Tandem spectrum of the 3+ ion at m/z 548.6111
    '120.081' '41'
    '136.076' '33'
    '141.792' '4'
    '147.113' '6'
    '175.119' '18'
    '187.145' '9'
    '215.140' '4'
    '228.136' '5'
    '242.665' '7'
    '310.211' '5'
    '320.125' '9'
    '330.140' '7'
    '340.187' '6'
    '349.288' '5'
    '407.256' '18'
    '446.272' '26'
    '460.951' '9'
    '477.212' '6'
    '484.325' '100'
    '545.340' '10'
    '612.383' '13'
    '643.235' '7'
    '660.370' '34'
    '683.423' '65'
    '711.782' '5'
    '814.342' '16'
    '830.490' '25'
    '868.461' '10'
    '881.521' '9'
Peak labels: 120.081 [imm F] | 136.076 [imm Y] | 175.119 [y(1)+] | 242.665 [y(4)++] | 310.211 [internal PVL] | 320.125 [b(3)-H2O+] | 330.140 [internal GSNA] | 484.325 [y(4)+] | 612.383 [y(5)+] | 683.423 [y(6)+] | 814.342 [b(8)+] | 830.490 [y(7)+]
Candidates: {"SSYFGSNAFAQPVLR": "90%"}
Modifications: none; Formula: C75H110N20O22; Calculated monoisotopic mass: 1642.8104 Da; Precursor mass error: +0.7 ppm; Bond coverage: 5 of 14; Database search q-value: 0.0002; Source protein: E3 SUMO-protein ligase RanBP2-like (LOC113492734, A0A7E5VD10); Species: Trichoplusia ni; Precursor neutral mass: 1642.811 Da; Order not fixed by the main ion series: S1-A8, P12-L14

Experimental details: Organisms in this study: Spodoptera frugiperda and Trichoplusia ni. The digest was prepared with trypsin. Charge deconvolution was applied to those fragments whose charge was readable.